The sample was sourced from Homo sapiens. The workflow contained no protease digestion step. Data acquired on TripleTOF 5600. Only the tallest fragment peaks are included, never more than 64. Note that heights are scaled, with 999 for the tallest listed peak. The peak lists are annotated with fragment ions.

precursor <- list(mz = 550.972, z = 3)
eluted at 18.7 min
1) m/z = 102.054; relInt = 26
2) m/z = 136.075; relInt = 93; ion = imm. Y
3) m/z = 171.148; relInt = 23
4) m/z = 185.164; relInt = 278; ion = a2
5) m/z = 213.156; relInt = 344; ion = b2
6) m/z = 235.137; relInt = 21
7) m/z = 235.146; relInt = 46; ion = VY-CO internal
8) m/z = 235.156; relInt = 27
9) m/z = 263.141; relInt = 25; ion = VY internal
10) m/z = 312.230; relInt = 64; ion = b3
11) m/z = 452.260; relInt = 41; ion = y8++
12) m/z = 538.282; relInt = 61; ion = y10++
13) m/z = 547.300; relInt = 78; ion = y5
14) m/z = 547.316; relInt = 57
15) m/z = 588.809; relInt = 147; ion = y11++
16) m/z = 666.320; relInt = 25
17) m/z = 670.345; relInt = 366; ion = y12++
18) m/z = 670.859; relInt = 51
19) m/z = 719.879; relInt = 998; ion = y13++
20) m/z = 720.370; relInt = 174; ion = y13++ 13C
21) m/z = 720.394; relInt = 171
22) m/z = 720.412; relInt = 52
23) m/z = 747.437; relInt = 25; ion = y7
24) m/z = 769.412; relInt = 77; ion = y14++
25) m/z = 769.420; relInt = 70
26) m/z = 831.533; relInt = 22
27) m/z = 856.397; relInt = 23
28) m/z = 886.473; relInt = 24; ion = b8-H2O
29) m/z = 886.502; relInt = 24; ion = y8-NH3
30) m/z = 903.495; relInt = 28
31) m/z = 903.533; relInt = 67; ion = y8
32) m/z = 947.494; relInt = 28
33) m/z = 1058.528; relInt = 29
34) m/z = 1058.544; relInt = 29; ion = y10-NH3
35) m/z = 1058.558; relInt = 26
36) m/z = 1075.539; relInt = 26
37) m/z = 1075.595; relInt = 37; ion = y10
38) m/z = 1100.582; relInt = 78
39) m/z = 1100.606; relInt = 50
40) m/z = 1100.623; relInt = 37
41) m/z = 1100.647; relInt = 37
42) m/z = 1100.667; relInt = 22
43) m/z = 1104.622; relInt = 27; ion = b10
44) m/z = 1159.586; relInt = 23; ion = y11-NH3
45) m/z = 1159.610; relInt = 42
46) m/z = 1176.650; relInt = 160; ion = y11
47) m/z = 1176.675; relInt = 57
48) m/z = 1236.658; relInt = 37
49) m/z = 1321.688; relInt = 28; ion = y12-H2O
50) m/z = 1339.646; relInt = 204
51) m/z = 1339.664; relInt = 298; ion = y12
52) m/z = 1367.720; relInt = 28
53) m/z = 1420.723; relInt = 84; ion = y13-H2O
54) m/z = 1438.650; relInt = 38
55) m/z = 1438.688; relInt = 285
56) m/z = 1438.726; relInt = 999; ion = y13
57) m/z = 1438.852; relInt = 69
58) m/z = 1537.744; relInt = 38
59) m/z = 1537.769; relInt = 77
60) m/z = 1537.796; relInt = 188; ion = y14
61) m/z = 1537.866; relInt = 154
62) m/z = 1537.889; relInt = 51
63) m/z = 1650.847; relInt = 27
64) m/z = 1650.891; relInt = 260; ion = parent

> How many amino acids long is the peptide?
A total of 15 residues.

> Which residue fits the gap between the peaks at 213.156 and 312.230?
The gap comes to 99.074. The residue that fits is valine (V), residue mass 99.068.

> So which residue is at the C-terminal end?
A, that is, alanine.

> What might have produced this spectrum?
IVVYTGDRTVMGRIA (high)